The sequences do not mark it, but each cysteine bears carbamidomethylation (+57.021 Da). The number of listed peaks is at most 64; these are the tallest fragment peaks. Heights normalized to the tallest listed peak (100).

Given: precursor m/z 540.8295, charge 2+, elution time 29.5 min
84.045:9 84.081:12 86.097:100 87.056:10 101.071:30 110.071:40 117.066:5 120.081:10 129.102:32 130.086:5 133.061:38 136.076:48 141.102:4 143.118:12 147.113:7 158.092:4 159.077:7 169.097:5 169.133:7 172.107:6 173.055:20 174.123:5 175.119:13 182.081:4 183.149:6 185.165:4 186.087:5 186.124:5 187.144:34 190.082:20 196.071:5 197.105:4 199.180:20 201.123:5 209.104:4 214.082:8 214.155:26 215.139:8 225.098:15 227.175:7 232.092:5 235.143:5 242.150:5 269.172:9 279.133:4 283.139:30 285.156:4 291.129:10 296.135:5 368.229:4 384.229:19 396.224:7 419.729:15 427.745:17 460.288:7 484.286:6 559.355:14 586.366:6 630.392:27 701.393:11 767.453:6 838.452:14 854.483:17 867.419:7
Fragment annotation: 175.119 [y1], 460.288 [y4], 559.355 [y5], 630.392 [y6], 767.453 [y7], 384.229 [y7++], 854.483 [y8], 427.745 [y8++], 484.286 [y9++], 227.175 [b2], 158.092 [y1-NH3], 199.180 [a2], 242.150 [internal AVA], 296.135 [internal SHA], 86.097 [L/I immonium], 110.071 [H immonium]
Peptide call: ILSHAVALTR, probability 0.99
PTMs: none | Formula: C48H85N15O13 | Calculated monoisotopic mass: 1079.6451 Da | Mass error: -0.6 ppm | Share of listed intensity explained: 36% | Bond coverage: 7 of 9 | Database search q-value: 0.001

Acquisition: Sample conditions: genotype: wild type; material: liver. Protease for the digest: trypsin. Peptide fragmentation: HCD.